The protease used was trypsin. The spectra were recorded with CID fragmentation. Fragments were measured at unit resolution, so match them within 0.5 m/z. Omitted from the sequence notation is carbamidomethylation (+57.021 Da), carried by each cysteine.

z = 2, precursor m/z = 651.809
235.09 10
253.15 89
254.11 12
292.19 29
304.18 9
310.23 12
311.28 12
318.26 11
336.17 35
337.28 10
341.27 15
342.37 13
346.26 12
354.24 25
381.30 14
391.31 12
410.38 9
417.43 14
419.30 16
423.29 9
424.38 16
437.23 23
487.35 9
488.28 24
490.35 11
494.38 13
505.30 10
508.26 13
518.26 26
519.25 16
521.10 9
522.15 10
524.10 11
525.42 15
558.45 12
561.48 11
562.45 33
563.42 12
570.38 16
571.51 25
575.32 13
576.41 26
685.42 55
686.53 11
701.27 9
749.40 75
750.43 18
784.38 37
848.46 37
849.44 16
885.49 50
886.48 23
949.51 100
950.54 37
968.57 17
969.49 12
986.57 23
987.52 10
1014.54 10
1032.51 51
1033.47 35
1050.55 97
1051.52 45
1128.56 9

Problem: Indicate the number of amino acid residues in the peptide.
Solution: 11 residues in total.

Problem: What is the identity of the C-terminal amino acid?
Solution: R, arginine.

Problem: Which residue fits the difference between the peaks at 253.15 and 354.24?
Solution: With a residue mass of 101.05, threonine (T) matches the gap of 101.09.

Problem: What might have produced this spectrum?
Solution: DHTTVM(+15.99)NALER (very strong, 99%)

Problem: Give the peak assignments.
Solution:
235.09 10 b2-H2O
253.15 89 b2
254.11 12 n/a
292.19 29 n/a
304.18 9 y2
310.23 12 n/a
311.28 12 n/a
318.26 11 n/a
336.17 35 b3-H2O
337.28 10 n/a
341.27 15 n/a
342.37 13 n/a
346.26 12 n/a
354.24 25 b3
381.30 14 n/a
391.31 12 n/a
410.38 9 n/a
417.43 14 y3
419.30 16 n/a
423.29 9 n/a
424.38 16 n/a
437.23 23 b4-H2O
487.35 9 n/a
488.28 24 y4
490.35 11 n/a
494.38 13 n/a
505.30 10 n/a
508.26 13 n/a
518.26 26 n/a
519.25 16 n/a
521.10 9 n/a
522.15 10 n/a
524.10 11 n/a
525.42 15 n/a
558.45 12 n/a
561.48 11 n/a
562.45 33 n/a
563.42 12 n/a
570.38 16 n/a
571.51 25 n/a
575.32 13 n/a
576.41 26 n/a
685.42 55 n/a
686.53 11 n/a
701.27 9 b6
749.40 75 y6
750.43 18 y6 isotope
784.38 37 n/a
848.46 37 y7
849.44 16 y7 isotope
885.49 50 n/a
886.48 23 n/a
949.51 100 y8
950.54 37 y8 isotope
968.57 17 n/a
969.49 12 n/a
986.57 23 n/a
987.52 10 n/a
1014.54 10 n/a
1032.51 51 n/a
1033.47 35 n/a
1050.55 97 y9
1051.52 45 y9 isotope
1128.56 9 b10